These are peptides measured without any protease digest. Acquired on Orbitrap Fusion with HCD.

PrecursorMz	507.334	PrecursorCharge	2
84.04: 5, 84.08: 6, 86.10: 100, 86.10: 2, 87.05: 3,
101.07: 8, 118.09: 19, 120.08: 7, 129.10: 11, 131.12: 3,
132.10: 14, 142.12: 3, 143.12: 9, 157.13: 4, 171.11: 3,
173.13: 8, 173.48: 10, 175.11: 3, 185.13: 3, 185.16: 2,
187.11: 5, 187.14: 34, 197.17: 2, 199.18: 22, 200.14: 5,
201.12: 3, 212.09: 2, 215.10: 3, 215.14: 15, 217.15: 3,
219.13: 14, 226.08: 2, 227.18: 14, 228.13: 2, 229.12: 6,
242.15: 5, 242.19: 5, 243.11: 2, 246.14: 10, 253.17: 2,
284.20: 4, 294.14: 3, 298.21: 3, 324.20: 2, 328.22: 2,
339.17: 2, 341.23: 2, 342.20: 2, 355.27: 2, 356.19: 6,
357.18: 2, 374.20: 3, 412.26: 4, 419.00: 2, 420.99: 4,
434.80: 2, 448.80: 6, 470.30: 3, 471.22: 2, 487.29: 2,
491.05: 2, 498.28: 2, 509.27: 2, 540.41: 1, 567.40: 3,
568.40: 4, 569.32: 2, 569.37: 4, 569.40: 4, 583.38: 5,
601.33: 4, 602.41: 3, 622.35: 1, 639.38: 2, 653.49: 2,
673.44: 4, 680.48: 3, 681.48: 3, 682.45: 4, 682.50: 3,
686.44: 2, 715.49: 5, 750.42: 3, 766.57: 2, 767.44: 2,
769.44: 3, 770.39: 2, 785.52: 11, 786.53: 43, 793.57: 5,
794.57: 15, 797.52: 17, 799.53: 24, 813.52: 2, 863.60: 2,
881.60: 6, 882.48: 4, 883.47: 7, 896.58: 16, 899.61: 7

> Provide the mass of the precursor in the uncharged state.
Result 1012.653 Da; calc: (m/z − 1.00728) × 2.

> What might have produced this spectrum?
TILKLLDVV, probability 99%

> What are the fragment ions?
84.08 = K-17 immonium | 86.10 = L/I immonium | 118.09 = y1 | 187.14 = a2 | 215.14 = b2 | 217.15 = y2 | 328.22 = b3 | 342.20 = int(LLD) | 355.27 = int(ILK) | 448.80 = b8^2+ | 470.30 = int(KLLD) | 569.40 = b5 | 686.44 = y6 | 797.52 = b7 | 799.53 = y7 | 896.58 = b8
Apparently also in the isolation window: GLLQNLQNL/2 at m/z 506.79, with 132.10 = y1 | 171.11 = b2 | 246.14 = y2 | 284.20 = b3 | 374.20 = y3 | 412.26 = b4 | 487.29 = y4 | 601.33 = y5 | 639.38 = b6 | 767.44 = b7